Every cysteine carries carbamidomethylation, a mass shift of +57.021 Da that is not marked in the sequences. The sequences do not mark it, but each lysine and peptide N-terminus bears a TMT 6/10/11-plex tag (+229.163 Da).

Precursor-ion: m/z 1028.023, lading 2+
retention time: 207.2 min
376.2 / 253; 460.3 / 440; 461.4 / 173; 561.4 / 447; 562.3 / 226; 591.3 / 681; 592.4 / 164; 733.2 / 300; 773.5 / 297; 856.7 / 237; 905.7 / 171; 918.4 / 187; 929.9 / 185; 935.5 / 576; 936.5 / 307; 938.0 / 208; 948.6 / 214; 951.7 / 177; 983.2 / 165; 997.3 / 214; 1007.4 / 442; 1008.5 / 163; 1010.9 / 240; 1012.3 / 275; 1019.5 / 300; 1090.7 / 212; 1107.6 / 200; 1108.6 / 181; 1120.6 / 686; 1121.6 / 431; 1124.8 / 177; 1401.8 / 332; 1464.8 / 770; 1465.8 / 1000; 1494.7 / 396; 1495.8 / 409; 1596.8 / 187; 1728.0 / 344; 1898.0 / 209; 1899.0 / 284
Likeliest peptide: VMMPLFGDQMDNAK (more likely than not)
Matched peaks: 376.2 is y1, 460.3 is b2, 461.4 is b2 isotope, 561.4 is y3, 591.3 is b3, 592.4 is b3 isotope, 733.2 is y11^2, 773.5 is a5, 918.4 is y6-NH3, 935.5 is y6, 936.5 is y6 isotope, 948.6 is b6, 1019.5 is parent-H2O^2, 1107.6 is y8, 1120.6 is b8, 1121.6 is b8 isotope, 1464.8 is y11, 1494.7 is b11, 1495.8 is b11 isotope

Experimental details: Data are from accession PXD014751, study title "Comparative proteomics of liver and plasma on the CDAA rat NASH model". Species sampled: Rattus norvegicus. Rats were fed a choline-deficient L-amino acid-defined (CDAA) diet with cholesterol to induce NASH or a choline-supplemented (CSAA) control diet, and liver and plasma were profiled by TMT proteomics at 12 weeks to find fibrosis-predictive plasma biomarkers. Healthy and diseased animals were distributed equally across TMT plexes, and the results were integrated with liver RNA-Seq and histology. Recorded for this sample: strain: Han Wistar (RjHan:WI); time: 12 weeks on diet; diet: CDAA and CSAA animals mixed in one TMT plex. Peptides were produced with trypsin as the protease. Fragmentation by CID; spectra measured on Orbitrap Fusion Lumos. Expect fragment mass errors of up to 0.5 m/z.